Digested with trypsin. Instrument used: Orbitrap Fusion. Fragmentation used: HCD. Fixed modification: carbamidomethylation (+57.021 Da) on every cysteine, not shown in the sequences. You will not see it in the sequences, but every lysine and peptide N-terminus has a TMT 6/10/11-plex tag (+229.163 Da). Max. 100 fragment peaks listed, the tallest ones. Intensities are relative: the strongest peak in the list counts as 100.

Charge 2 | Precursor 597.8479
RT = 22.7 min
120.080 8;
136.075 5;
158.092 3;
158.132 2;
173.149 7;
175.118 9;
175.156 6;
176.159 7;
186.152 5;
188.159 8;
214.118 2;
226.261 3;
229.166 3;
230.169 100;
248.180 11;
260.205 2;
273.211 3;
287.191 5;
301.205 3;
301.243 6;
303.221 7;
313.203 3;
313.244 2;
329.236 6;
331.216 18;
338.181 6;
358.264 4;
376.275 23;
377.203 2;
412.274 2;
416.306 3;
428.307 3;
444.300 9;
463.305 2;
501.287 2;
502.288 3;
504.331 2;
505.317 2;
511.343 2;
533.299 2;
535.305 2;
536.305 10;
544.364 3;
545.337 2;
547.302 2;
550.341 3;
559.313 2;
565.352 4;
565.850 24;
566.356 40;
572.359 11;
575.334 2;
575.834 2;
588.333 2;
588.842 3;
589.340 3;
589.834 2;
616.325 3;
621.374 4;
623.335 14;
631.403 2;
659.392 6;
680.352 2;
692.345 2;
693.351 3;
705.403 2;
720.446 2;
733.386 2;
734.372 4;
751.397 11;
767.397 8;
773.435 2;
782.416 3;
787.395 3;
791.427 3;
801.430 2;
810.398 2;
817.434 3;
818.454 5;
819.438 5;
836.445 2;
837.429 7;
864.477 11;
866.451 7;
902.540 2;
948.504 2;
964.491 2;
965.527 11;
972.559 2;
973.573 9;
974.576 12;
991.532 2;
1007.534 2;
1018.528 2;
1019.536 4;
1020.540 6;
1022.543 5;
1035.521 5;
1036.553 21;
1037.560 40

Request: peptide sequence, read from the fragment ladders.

Converting the precursor at m/z 597.8479 (2+) to neutral mass gives 1193.681 Da.

y series, C-terminal residue first, counted from water plus a proton (19.018):
y1 376.275: +357.257 = K(+229.16)
y2 536.305: +160.030 = C(+57.02)
y3 623.335: +87.030 = S
y4 680.352: +57.017 = G
y5 767.397: +87.045 = S
y6 866.451: +99.054 = V
From the end of the y ladder to the whole peptide (MH+): 328.24 = V with the terminal +229.16

Stepping through the b ions from the N-terminus, beginning from a proton (1.007):
b1 329.236: +328.229 = V with the terminal +229.16
b2 428.307: +99.071 = V
b4 572.359: +144.052 = possibly G + S (order not shown)
b5 659.392: +87.033 = S
Remaining mass between the last b ion and MH+ - H2O: 517.29 = possibly C(+57.02) + K(+229.16) (order not shown)

Matched to VVSGSCK, 1193.684 Da calc.

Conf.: near certain
Annotation: tag ion at 230.169 | a1+ at 301.243 | b1+ at 329.236 | y1-H2O+ at 358.264 | y1+ at 376.275 | b2+ at 428.307 | y2+ at 536.305 | a4+ at 544.364 | b4+ at 572.359 | p-H2O++ at 588.842 | p-NH3++ at 589.340 | y3+ at 623.335 | b5+ at 659.392 | y4+ at 680.352 | y5+ at 767.397 | y6+ at 866.451